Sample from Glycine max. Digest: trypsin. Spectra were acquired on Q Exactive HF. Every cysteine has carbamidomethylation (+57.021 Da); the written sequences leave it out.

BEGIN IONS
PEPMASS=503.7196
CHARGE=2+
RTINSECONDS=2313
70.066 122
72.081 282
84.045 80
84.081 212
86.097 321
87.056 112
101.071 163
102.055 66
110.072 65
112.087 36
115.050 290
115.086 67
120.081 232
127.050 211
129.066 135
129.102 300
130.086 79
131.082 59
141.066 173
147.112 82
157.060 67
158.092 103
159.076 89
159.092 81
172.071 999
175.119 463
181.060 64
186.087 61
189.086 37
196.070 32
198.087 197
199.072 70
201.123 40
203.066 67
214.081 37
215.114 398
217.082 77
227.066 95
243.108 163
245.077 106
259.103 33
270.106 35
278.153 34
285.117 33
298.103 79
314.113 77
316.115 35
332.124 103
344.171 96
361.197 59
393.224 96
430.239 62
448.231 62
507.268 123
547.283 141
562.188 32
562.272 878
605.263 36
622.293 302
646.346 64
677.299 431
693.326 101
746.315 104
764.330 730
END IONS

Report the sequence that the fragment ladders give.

The precursor ion (m/z 503.7196, charge 2+) has a neutral mass of 1005.425 Da.

y-ion series, C-terminus onward, starting at 19.018 (water plus a proton):
y1 175.119: +156.101 = R
y2 361.197: +186.078 = W
y3 448.231: +87.034 = S
y 562.272: +114.041 = tentatively N, or G + G
y 677.299: +115.027 = D
y 764.330: +87.031 = S
From the last y ion up to MH+: 242.10 = a gap, perhaps N + Q

b ions, from the N-terminus, starting at a proton (1.007):
b 115.050: +114.043 = tentatively N, or G + G
b 172.071: +57.021 = G
b 243.108: +71.037 = A

Sequence with mass gaps: [gap 114.043]GASD[gap 114.041]SWR.

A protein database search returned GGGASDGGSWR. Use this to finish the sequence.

114.043 Da is GG, whose residues add up to 114.043.
114.041 Da is GG, whose residues add up to 114.043.
Whole peptide: calculated 1005.426 Da, measured 1005.425.

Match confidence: very high
Identified fragments: y1 (175.119), y2 (361.197), y3 (448.231), y5 (562.272), y6 (677.299), y7 (764.330), b2 (115.050), b3 (172.071), b4 (243.108), y1-NH3 (158.092), y2-NH3 (344.171), y7-H2O (746.315), a2 (87.056), a4 (215.114), internal GA-CO (101.071), internal GA (129.066), internal AS-CO (131.082), internal AS-H2O (141.066), internal AS (159.076), internal GGA (186.087), internal SD (203.066), imm R-NH3 (112.087), imm W (159.092)